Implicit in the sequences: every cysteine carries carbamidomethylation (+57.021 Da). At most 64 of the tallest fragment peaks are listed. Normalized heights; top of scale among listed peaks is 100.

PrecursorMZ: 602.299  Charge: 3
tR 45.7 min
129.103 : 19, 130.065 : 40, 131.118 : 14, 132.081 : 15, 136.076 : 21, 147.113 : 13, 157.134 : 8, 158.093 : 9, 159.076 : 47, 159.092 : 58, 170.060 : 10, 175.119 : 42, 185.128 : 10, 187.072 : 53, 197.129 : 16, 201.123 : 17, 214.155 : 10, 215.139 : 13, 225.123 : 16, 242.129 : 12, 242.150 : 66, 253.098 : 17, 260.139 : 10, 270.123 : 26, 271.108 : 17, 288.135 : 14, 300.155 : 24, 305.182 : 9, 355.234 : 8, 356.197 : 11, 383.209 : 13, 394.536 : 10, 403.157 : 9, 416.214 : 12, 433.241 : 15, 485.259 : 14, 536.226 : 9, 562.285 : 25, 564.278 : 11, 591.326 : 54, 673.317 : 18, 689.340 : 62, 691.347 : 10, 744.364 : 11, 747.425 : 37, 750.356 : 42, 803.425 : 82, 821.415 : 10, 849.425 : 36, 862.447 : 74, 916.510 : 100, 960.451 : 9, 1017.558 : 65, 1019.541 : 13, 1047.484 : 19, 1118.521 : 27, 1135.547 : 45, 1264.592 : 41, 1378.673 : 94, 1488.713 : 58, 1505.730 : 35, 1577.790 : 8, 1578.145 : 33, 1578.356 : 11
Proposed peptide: DALQLEASDDRPTFAR [99%]
Mods: none
Molecular formula: C76H121N23O28
Monoisotopic mass: 1803.8751 Da
Share of listed intensity explained: 37%
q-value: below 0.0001
Source protein: Cell polarity protein (A0A3Q0KF97)
Residues: 168-183
Taxon: Schistosoma mansoni
Measured neutral mass: 1803.875 Da
Residues whose order the peaks leave open: D1-A2, A7-D9, P12-A15
Labelled peaks: y7 862.447, y12^2+ 689.340, y13-17 1488.713, y5 591.326, b2 187.072, a2 159.076, y10 1135.547, y1 175.119, y11 1264.592, y6 747.425, y13 1505.730, y10-17 1118.521, b3 300.155, y9-17 1047.484, y13-18^2+ 744.364, y1-17 158.093, y8-17 960.451, LQL internal 355.234

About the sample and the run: Organism(s): Schistosoma mansoni. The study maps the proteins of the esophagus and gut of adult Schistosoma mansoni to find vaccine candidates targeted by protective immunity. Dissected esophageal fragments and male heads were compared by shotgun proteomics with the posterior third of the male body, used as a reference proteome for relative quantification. The sample: material: esophageal fragment; time: adult, 45 days after mouse infection. Peptides were generated by digestion with trypsin.